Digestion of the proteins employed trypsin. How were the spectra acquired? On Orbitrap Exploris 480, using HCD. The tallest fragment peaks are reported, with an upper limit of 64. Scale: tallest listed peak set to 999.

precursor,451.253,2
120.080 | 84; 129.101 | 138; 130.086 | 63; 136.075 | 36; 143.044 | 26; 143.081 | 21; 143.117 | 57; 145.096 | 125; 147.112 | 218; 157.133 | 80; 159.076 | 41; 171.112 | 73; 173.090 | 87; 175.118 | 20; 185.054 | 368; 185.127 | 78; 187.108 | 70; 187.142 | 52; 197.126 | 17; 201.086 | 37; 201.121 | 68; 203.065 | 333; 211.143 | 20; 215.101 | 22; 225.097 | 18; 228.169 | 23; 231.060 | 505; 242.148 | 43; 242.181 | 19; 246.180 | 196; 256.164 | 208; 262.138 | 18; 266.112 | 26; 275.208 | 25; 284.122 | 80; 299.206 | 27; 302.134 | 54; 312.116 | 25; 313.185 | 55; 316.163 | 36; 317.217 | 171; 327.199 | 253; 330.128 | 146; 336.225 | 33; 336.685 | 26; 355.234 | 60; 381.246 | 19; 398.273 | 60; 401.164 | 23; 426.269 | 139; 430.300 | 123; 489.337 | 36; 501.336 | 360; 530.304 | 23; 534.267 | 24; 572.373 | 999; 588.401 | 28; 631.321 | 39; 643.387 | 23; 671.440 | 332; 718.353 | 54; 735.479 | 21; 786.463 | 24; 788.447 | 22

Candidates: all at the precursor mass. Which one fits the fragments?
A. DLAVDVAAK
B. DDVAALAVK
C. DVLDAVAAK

B, sequence DDVAALAVK.

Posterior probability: 0.99
Marked peaks:
ion	m/z
y6	572.37
b2	231.06
y5	501.34
a2	203.07
y7	671.44
internal AALA	327.20
y1	147.11
internal AAL	256.16
y2	246.18
y3	317.22
b3	330.13
y1-H2O	129.10
y4	430.30
internal AL-CO	157.13
internal AL	185.13
internal VA	171.11
internal DV-CO	187.11
y1-NH3	130.09
internal VAAL	355.23
internal VA-CO	143.12
a3	302.13
internal VAA	242.15
y7^2	336.23
y3-H2O	299.21
b3-H2O	312.12
y8	786.46
y2-H2O	228.17
b4	401.16
internal DV	215.10
internal AA	143.08